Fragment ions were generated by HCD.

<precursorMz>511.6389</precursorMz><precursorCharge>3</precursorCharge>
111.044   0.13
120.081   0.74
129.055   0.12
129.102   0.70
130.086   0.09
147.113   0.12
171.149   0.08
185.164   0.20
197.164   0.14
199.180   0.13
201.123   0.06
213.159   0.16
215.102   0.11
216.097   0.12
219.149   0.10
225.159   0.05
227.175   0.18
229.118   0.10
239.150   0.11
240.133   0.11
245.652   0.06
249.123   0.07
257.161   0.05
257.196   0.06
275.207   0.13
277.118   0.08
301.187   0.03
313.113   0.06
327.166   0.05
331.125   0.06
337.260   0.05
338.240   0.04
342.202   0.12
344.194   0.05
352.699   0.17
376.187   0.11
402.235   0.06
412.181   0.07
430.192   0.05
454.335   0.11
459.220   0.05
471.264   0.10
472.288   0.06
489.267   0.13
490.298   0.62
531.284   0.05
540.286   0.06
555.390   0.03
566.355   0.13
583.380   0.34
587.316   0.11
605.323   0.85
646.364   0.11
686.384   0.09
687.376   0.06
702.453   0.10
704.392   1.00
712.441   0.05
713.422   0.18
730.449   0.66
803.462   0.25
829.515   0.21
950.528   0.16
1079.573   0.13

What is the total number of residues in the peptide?
13 residues long.

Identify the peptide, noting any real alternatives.
KILVEFVVDSQKK, 99%

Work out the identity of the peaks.
y1 (147.113), y2 (275.207), y4 (490.298), y4^2+ (245.652), y5 (605.323), y6 (704.392), y6^2+ (352.699), y7 (803.462), y7^2+ (402.235), y8 (950.528), y9 (1079.573), y9^2+ (540.286), y11^2+ (646.364), b4 (454.335), b5 (583.380), b6 (730.449), b7 (829.515), y1-18 (129.102), y1-17 (130.086), y2-18 (257.196), y4-18 (472.288), y5-18 (587.316), y6-18 (686.384), y9-18^2+ (531.284), b2-17 (225.159), b3-18 (337.260), b3-17 (338.240), b5-17 (566.355), b6-18 (712.441), b6-17 (713.422), a6 (702.453), internal-LV-28 (185.164), internal-IL-28 (199.180), internal-VE-28 (201.123), internal-LV (213.159), internal-VD (215.102), internal-SQ (216.097), internal-IL (227.175), internal-VE (229.118), internal-EF-28 (249.123), internal-QK (257.161), internal-EF (277.118), internal-DSQ-18 (313.113), internal-DSQ (331.125), internal-LVE (342.202), internal-SQK (344.194), internal-VEF (376.187), internal-VDSQ (430.192), internal-DSQK (459.220), internal-LVEF (489.267), imm F (120.081)

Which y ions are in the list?
y1, y2, y4, y5, y6, y7, y8, y9 and y11.

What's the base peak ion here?
m/z 704.392 is labelled y6, which refers to the last 6 residues (VDSQKK), charge 1+.